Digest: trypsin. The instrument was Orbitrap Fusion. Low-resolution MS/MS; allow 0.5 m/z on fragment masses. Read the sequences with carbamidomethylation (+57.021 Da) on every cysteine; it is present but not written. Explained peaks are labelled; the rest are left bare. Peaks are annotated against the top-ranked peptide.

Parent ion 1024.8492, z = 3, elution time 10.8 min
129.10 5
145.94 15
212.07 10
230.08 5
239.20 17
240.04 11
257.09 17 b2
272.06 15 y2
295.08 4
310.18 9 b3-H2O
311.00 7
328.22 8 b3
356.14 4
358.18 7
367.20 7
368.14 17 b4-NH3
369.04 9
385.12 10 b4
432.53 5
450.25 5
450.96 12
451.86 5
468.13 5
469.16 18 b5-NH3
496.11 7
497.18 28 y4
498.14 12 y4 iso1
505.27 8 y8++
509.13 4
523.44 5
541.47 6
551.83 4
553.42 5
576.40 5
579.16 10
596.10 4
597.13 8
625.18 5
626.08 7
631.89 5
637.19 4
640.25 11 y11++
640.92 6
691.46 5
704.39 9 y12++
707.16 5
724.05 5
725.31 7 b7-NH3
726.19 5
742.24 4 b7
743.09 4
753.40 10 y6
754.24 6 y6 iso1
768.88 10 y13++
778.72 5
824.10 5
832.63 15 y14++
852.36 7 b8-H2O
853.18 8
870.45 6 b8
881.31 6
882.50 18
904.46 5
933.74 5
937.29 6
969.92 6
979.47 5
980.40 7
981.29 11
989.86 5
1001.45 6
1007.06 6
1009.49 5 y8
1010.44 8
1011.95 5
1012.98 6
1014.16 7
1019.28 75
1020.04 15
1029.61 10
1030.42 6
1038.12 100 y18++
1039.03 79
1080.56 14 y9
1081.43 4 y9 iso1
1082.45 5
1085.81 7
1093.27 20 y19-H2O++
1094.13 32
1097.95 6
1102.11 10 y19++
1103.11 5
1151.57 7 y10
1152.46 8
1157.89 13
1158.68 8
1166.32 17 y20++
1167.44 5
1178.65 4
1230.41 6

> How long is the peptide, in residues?
Number of residues: 27.

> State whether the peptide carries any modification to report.
No, none.

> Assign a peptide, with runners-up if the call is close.
QQAGTQQQQPSQVQQQQAAQQQQPKPR
Estimated probability: 0.99
Other candidates: none

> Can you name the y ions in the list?
y2, y4, y6, y8, y9, y10, y11, y12, y13, y14, y18, y19 and y20.

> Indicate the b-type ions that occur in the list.
b2, b3, b4, b7 and b8.

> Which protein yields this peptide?
Fragile X messenger ribonucleoprotein 1 homolog (Fmr1, Q9NFU0, Drosophila melanogaster), residues 625 to 651.